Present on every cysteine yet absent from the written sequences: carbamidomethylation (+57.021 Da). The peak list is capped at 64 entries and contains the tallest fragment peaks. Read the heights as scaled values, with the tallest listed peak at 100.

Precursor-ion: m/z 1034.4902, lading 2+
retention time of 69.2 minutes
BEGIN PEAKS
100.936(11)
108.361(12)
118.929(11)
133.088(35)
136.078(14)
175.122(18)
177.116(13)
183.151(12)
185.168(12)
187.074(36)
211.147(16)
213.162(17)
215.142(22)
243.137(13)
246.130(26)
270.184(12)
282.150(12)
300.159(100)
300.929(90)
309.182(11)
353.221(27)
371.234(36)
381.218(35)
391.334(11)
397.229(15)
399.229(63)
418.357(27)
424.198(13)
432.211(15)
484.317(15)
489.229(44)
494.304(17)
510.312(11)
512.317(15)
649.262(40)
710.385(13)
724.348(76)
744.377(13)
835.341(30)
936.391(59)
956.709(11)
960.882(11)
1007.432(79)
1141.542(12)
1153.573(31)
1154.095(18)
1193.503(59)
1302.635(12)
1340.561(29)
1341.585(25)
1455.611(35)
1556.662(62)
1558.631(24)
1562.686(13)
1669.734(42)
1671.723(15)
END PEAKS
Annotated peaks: 175.122 (y1 +R), 432.211 (y3 +PC), 489.229 (y4 +G), 649.262 (y5 +C), 835.341 (y6 +W), 936.391 (y7 +T), 1007.432 (y8 +A), 1193.503 (y9 +W), 1455.611 (y11 +DF), 1556.662 (y12 +T), 1669.734 (y13 +I), 187.074 (b2 +EG), 300.159 (b3 +L), 399.229 (b4 +V), 512.317 (b5 +I), 282.150 (b3-H2O), 381.218 (b4-H2O), 494.304 (b5-H2O), 710.385 (b7-H2O), 371.234 (a4), 484.317 (a5), 185.168 (int LV-CO), 213.162 (int LV), 215.142 (int IT), 270.184 (int GLV)
Sequence: EGLVITDFWATWCGPCR [99%]
Bonds covered: 13 of 16; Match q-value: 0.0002; Residues the ladder does not order: E1-G2, D7-F8, P15-C16

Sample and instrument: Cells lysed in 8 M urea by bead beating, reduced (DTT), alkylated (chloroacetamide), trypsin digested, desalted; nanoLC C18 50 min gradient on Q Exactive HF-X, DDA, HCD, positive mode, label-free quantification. Protease: trypsin. MS instrument: Q Exactive HF-X | fragmentation: HCD.